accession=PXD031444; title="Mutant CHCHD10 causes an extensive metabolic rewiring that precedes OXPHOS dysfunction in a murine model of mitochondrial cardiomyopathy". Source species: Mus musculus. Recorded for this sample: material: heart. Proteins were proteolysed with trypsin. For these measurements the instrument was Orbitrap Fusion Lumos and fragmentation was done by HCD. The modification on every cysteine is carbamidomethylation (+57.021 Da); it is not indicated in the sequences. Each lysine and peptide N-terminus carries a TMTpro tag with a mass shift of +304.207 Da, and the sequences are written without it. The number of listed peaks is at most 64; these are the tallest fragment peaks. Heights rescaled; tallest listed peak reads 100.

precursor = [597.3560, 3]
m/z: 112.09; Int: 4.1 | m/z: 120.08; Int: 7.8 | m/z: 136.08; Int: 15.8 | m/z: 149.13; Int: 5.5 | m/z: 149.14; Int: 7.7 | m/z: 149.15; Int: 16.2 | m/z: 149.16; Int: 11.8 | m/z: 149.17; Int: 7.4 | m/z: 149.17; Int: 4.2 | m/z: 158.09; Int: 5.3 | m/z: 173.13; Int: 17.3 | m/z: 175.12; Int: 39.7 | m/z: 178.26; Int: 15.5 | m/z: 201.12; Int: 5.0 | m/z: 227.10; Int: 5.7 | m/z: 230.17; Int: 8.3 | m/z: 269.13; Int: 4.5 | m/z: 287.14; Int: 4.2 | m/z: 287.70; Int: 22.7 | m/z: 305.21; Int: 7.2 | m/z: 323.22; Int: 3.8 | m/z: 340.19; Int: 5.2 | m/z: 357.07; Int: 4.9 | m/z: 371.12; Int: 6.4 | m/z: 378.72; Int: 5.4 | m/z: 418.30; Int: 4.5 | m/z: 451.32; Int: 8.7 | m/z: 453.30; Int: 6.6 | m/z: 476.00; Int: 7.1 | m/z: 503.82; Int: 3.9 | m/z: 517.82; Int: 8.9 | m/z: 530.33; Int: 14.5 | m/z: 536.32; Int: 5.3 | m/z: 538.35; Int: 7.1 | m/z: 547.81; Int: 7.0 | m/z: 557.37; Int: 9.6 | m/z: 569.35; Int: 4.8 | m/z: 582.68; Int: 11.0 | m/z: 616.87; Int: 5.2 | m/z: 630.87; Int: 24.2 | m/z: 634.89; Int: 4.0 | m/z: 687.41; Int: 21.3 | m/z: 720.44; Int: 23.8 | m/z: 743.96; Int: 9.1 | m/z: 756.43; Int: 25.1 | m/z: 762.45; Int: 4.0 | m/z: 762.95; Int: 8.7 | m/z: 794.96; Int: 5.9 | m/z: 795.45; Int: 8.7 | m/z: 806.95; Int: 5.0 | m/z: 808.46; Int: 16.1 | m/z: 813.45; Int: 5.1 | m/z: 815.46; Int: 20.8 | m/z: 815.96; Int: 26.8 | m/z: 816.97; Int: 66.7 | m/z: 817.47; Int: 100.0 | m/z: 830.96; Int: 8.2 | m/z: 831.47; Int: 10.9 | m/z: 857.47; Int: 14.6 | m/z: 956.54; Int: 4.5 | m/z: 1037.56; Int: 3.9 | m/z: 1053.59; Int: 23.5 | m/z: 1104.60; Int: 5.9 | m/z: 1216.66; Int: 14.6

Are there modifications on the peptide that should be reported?
The answer is no.

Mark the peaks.
175.12: y1+; 530.33: y4+; 756.43: y6+; 378.72: y6++; 857.47: y7+; 956.54: y8+; 1053.59: y9+; 1216.66: y10+; 418.30: b1+; 287.70: b2++; 517.82: b6++; 630.87: b8++; 687.41: b9++; 743.96: b10++; 158.09: y1-NH3+; 287.14: y2-NH3+; 557.37: b2-NH3+; 720.44: b3-NH3+; 340.19: internal PEL; 112.09: immonium R-NH3; 136.08: immonium Y; 305.21: cleaved tag

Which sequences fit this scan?
LRYPVTPELLER
Probability: 0.99

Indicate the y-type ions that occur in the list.
y1, y4, y6, y7, y8, y9 and y10.

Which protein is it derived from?
1-phosphatidylinositol 4,5-bisphosphate phosphodiesterase gamma-2 (Plcg2, Q8CIH5), residues 731 to 742.